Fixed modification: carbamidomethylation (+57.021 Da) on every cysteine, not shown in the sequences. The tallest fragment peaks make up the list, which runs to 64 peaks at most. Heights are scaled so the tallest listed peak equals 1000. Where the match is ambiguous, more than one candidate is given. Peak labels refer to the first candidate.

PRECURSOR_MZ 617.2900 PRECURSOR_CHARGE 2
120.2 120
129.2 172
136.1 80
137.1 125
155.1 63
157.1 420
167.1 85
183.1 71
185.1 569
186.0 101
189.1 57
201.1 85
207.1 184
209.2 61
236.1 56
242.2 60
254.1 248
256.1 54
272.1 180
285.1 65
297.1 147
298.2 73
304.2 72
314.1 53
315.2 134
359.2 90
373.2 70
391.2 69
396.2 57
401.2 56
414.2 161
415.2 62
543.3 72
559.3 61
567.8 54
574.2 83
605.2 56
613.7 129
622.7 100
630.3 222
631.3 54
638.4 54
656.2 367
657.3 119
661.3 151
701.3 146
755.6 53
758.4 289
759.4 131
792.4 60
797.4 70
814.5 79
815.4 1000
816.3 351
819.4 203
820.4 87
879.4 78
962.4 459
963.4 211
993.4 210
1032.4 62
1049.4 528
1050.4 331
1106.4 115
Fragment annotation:
* 256.1 = y2
* 414.2 = y4
* 543.3 = y5
* 630.3 = y6
* 701.3 = y7
* 758.4 = y8
* 815.4 = y9
* 962.4 = y10
* 1049.4 = y11
* 574.2 = y12++
* 272.1 = b3
* 396.2 = y4-H2O
* 797.4 = y9-H2O
* 254.1 = b3-H2O
* 401.2 = b4-H2O
* 157.1 = a2
* 391.2 = a4
* 792.4 = a9
* 167.1 = b2-H2O or y1-H2O
* 185.1 = y1 or b2
* 120.2 = imm F
* 415.2 = y4 M+1
* 631.3 = y6 M+1
* 759.4 = y8 M+1
* 816.3 = y9 M+1
* 963.4 = y10 M+1
* 1050.4 = y11 M+1
Likeliest peptide: SPSFGGASEASAR(+10)
Conf.: high, 99%
Modified residues: a heavy SILAC label on R13 | Chemical formula: C44[13C]6H78N12[15N]4O20 | Monoisotopic mass: 1232.5661 Da | Error: -0.5 ppm | Explained intensity: 62% | Cleavages seen: 10 of 12 | Source protein: Trafficking protein particle complex subunit 12 (TRAPPC12, Q8WVT3) | Protein positions: 182-194 | Taxon: Homo sapiens | Observed mass: 1232.565 Da

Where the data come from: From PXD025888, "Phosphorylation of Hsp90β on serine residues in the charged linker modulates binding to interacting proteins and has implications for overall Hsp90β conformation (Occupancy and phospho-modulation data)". The sample is from Homo sapiens. The mass spectrometer was Orbitrap Fusion. Low-resolution MS/MS; allow 0.5 m/z on fragment masses.